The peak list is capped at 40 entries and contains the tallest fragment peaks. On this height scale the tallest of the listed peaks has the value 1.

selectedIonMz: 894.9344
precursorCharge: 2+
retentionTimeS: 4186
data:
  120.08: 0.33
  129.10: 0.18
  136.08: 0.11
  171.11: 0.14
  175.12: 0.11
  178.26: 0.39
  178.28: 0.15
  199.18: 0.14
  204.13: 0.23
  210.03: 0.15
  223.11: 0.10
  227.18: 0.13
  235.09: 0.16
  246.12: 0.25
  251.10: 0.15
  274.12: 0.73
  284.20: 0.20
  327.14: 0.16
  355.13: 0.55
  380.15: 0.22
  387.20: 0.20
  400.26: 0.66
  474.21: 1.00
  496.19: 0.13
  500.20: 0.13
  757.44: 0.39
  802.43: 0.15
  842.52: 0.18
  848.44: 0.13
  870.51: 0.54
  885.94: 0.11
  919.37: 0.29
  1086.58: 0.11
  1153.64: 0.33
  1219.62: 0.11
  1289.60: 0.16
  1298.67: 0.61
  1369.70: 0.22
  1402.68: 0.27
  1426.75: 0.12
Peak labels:
235.09: y2
919.37: y9
1289.60: y12
1402.68: y13
274.12: b2
387.20: b3
757.44: b6
870.51: b7
1153.64: b10
1369.70: b12
1426.75: b13
246.12: a2
842.52: a7
885.94: p-H2O^2
500.20: PGETD internal
Sequence: SWILTRLPGETDGQSE 90%
Mods: none
Mass error: -8.2 ppm
Bonds covered: 9 of 15
Protein: Lysophospholipase-like protein 1 (Lyplal1, Q3UFF7)
Position in protein: 224-239
Protein's organism: Mus musculus
Residues the ladder does not order: S1-W2, T5-R6, P8-E10, T11-D12, S15-E16

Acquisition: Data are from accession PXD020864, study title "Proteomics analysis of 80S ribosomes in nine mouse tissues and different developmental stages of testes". The biological material was derived from Mus musculus. Recorded for this sample: material: kidney; time: adult; extract: 80S ribosome (monosome) proteins. The proteins underwent trypsin digestion. Note that the data were acquired on Orbitrap Fusion Lumos with HCD fragmentation.